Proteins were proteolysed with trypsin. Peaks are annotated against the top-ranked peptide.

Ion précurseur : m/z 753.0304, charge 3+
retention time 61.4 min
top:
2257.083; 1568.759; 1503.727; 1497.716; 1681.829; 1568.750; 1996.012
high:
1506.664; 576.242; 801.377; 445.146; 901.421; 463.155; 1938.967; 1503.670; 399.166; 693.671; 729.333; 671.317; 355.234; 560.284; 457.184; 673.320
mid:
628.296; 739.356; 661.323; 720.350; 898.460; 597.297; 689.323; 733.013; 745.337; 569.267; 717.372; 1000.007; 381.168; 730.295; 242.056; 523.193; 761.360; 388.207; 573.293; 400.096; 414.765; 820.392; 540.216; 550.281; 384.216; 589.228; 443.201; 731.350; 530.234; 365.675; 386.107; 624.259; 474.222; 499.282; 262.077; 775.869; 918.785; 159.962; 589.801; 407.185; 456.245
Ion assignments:
  445.146 b5-H2O
  463.155 b5
  550.281 y10(2+)
  576.242 b6
  597.297 PDWVV internal
  661.323 a7
  671.317 b7-H2O
  689.323 b7
  729.333 y6
  775.869 y14-H2O(2+)
  901.421 y8
  1497.716 y13
  1568.759 y14
  1681.829 y15
  1938.967 y18
  1996.012 y19
Possible identities:
1. TC(+57.02)GGSLIAPDWVVTAGHC(+57.02)ISR (fairly high, 90%)
Modified residues: carbamidomethylation on C2 and carbamidomethylation on C18
Elemental formula: C96H153N29O30S2
Calculated monoisotopic mass: 2256.0780 Da
Precursor mass error: -3.8 ppm
Matched intensity: 39%
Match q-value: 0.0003
From protein: Chymotrypsin-like elastase family member 3A (CELA3A, P09093)
Residues: 57-77
Order taken from the database: T1-C2, G4-S5, P9-W11, T14-A15, G16-R21